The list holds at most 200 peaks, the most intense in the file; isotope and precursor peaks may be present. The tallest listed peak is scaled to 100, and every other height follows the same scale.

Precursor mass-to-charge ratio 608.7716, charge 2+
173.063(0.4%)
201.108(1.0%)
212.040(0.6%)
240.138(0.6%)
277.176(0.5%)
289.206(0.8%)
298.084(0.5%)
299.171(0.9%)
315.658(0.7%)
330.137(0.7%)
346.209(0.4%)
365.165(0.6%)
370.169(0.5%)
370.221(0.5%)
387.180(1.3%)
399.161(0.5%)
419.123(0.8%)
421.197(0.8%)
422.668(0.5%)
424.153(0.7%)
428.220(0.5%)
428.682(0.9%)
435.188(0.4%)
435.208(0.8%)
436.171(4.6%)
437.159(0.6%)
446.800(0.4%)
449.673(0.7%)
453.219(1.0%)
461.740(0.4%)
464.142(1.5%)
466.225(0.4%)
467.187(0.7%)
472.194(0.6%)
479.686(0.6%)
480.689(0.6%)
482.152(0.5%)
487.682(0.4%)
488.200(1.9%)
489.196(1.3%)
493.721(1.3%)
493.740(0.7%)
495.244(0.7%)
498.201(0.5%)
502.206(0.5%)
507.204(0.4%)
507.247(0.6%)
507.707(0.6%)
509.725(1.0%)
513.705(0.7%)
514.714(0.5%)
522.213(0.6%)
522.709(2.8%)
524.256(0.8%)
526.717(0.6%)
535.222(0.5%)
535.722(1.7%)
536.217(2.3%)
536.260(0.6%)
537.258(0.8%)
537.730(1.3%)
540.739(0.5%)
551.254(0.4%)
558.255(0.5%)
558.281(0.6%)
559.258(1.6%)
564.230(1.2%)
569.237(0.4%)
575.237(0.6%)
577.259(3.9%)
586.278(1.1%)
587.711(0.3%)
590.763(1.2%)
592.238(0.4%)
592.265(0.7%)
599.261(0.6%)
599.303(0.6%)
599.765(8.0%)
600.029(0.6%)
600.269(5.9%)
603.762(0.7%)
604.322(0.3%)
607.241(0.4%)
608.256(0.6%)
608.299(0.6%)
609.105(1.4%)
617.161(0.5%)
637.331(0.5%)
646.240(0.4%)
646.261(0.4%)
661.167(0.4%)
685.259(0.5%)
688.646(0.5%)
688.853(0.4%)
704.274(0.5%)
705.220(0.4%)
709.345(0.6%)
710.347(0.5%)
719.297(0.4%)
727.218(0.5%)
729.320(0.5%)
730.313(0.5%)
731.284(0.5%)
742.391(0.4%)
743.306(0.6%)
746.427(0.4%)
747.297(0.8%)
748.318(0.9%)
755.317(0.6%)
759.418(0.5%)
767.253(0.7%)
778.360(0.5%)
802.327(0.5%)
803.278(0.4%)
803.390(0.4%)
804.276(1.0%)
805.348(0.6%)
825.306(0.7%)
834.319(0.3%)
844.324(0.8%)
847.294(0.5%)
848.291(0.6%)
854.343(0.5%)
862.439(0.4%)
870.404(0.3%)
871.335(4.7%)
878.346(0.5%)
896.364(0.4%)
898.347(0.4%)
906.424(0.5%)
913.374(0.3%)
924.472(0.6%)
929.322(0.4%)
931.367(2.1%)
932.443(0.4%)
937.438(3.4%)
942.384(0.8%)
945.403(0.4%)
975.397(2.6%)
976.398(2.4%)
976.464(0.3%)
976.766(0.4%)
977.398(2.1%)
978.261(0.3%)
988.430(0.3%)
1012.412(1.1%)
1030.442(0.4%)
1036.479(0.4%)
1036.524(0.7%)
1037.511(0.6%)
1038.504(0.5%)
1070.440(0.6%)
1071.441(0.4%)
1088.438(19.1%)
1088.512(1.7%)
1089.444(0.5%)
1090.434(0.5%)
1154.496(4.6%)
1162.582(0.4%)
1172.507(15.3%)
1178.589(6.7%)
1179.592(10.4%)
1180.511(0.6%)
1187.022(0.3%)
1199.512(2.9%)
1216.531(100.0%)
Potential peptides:
1. AAVPMTFDAAGK with a calcium ion in place of two protons (+37.947 Da); the site is not settled [40%]
Identified fragments:
346.209: y4
646.261: y6
747.297: y7
878.346: y8
975.397: y9
488.200: y9++
537.730: y10++
871.335: b8
942.384: b9
1070.440: b11
482.152: y5-NH3
479.686: y9-NH3++
599.765: p-H2O++
1216.531: p
600.269: p-H2O++ 13C
976.398: y9 13C
977.398: y9 13C2
1071.441: b11 13C

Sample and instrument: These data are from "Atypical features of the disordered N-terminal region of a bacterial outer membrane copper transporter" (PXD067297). Biological source: Caulobacter vibrioides NA1000. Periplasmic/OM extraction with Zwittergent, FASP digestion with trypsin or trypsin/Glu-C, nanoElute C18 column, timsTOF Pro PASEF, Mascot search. Conditions of this sample: strain: NA1000; medium: PYE. Proteolysis was carried out with trypsin. The spectra were recorded on timsTOF Pro.